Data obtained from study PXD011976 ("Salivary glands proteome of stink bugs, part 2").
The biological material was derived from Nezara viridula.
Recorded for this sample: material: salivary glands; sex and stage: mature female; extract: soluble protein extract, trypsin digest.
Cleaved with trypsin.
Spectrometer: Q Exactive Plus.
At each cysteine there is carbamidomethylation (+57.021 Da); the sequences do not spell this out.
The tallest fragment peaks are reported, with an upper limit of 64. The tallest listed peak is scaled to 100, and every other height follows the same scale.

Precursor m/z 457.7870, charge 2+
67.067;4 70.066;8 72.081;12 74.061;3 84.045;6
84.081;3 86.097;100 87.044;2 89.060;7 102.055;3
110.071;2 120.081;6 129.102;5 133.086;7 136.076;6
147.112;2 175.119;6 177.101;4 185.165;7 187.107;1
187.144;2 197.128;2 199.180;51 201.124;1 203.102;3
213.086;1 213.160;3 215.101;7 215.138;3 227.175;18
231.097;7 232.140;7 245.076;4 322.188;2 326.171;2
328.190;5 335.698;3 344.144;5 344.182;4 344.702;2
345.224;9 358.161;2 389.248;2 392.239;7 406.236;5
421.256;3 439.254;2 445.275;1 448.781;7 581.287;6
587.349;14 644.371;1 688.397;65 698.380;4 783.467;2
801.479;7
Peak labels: imm(T) = 74.061, imm(E-H2O) = 84.045, imm(L/I) = 86.097, imm(E) = 102.055, y1 = 175.119, internal-LT-CO = 187.144, internal-LT-H2O = 197.128, a2 = 199.180, internal-TE-CO = 203.102, internal-TE-H2O = 213.086, internal-LT = 215.138, b2 = 227.175, internal-TE = 231.097, y2 = 232.140, internal-LTE-H2O = 326.171, y6-H2O++ = 335.698, internal-LTE = 344.182, y6++ = 344.702, y3 = 345.224, y7-H2O++ = 392.239, b4-H2O = 439.254, p-H2O++ = 448.781, y5 = 587.349, y6 = 688.397, y7-H2O = 783.467, y7 = 801.479
Leading candidate: LLTEILGR (0.99)
Bond coverage: 6 of 7; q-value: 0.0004; Source protein: Nudix hydrolase domain-containing protein (NEZAVI_LOCUS6419, A0A9P0MMA8); Taxon: Nezara viridula; Observed mass: 913.559 Da